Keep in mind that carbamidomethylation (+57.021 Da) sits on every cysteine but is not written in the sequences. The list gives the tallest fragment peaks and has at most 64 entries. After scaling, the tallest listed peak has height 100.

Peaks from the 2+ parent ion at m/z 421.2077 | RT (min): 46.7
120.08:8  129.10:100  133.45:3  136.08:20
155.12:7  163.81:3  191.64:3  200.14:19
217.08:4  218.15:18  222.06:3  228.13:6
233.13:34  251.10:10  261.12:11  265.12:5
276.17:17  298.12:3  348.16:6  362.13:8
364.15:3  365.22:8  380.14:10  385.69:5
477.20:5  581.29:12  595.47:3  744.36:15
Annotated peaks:
218.15: y2 +KA
365.22: y3 +F
581.29: y5 +SE
744.36: y6 +Y
261.12: b2 +PY
348.16: b3 +S
477.20: b4 +E
200.14: y2-H2O
233.13: a2
362.13: YSE-H2O internal
364.15: SEF internal
380.14: YSE internal
120.08: imm(F)
136.08: imm(Y)
Interpretation: PYSEFKA (prob. 98%)
Calculated monoisotopic mass: 840.4018 Da
Precursor mass error: -1.1 ppm
Bonds covered: 5 of 6
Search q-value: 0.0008
Observed mass: 840.401 Da
Order not shown by the fragments: K6-A7

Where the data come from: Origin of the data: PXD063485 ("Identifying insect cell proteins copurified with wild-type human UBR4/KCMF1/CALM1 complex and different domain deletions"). The specimen is from Trichoplusia ni. Sample conditions: strain: High Five cells; material: purified recombinant human UBR4/KCMF1/CALM1 complex with copurified insect proteins; extract: HisTrap affinity and size-exclusion purification. Protein digestion was performed with trypsin. Setup: Orbitrap Exploris 480, HCD.